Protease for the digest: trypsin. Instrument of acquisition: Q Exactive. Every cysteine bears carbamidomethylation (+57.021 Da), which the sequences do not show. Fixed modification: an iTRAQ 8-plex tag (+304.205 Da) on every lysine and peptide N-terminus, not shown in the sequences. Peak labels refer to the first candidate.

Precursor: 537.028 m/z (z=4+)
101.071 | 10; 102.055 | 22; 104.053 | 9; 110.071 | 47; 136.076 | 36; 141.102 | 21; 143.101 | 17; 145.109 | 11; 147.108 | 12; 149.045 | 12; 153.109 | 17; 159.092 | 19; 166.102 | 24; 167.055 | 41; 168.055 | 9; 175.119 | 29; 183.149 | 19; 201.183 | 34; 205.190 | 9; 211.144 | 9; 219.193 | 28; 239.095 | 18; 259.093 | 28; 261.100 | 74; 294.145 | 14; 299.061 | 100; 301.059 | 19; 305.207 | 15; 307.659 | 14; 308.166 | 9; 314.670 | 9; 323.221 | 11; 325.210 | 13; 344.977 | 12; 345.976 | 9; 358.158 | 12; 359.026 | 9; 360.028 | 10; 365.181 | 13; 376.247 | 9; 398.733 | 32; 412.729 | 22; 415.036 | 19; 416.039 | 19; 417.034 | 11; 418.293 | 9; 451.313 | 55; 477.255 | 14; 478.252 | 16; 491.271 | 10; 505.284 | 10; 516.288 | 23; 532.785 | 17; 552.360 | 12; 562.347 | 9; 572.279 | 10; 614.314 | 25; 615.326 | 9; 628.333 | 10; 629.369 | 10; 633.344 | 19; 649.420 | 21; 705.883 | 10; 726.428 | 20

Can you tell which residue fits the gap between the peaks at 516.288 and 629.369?
The gap equals 113.081 and corresponds to leucine or isoleucine (L/I), which has a residue mass of 113.084.

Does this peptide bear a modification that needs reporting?
No, none.

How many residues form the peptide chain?
Peptide length = 16 residues.

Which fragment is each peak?
110.07 H immonium
175.12 y1+
614.31 b3+
516.29 y4+
412.73 b5++
102.06 E immonium
726.43 y6+
478.25 b6++
307.66 b3++
477.26 b2+
572.28 b8++
101.07 Q immonium
629.37 y5+
104.05 M immonium

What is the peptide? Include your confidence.
* GDHPIMMGFEPLVNQR, 99%

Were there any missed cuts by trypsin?
It has none.